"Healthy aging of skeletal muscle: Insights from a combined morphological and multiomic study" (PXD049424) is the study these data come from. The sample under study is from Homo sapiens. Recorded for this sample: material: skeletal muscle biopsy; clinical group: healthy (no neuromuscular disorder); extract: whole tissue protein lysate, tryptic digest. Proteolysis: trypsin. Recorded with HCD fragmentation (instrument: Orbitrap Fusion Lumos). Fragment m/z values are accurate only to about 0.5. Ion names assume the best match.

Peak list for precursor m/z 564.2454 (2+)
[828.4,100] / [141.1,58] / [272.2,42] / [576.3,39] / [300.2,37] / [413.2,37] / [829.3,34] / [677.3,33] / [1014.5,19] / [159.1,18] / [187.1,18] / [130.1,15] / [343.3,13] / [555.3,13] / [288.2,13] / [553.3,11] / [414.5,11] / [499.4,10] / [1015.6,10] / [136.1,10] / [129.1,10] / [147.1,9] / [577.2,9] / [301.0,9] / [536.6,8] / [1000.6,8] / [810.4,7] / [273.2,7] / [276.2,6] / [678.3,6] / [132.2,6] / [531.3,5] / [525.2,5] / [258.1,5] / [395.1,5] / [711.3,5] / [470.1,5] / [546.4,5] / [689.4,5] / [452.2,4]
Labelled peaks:
* 147.1 = y1 +K
* 276.2 = y2 +E
* 413.2 = y3 +H
* 576.3 = y4 +Y
* 677.3 = y5 +T
* 828.4 = y6 +C[+47.9847]
* 1014.5 = y7 +W
* 300.2 = b2 +LW
* 129.1 = y1-H2O
* 130.1 = y1-NH3
* 258.1 = y2-H2O
* 395.1 = y3-H2O
* 810.4 = y6-H2O
* 272.2 = a2
* 555.3 = precursor-H2O²⁺
* 136.1 = Imm-Y
* 159.1 = Imm-W
* 577.2 = y4 iso1
* 678.3 = y5 iso1
* 829.3 = y6 iso1
* 1015.6 = y7 iso1
Best hit: LWC[+47.9847]TYHEK
Conf.: 90%
Mods: trioxidation on C3
Elemental formula: C50H70N12O16S
Theoretical neutral mass: 1126.4753 Da
Error: +0.8 ppm
Bonds covered: 7 of 7
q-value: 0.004
Source protein: Aldo-keto reductase family 1 member B1 (AKR1B1, P15121)
Protein's organism: Homo sapiens
Residues whose order the peaks leave open: none